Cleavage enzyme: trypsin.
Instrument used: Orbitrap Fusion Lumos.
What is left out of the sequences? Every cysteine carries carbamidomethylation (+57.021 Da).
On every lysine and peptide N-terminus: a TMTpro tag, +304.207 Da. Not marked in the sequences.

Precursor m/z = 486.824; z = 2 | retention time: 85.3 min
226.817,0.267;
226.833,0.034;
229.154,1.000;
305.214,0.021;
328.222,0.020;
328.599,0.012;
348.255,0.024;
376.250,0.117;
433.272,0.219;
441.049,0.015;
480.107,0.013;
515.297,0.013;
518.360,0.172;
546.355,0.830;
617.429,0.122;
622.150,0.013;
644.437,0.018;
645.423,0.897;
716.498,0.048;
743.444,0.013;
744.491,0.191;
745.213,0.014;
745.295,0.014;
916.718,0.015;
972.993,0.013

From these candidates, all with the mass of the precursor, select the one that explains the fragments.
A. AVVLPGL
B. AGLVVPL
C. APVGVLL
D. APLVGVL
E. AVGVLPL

B
Ion types: b and y; matched: 1 for A, 7 for B, 1 for C, 1 for D and 3 for E.

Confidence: 0.95
Ions assigned:
* 229.154 = y_2
* 645.423 = b_4
* 546.355 = b_3
* 433.272 = b_2
* 744.491 = b_5
* 518.360 = a_3
* 617.429 = a_4
* 376.250 = b_1
* 716.498 = a_5
* 348.255 = a_1
* 305.214 = intact tag
* 328.222 = y_3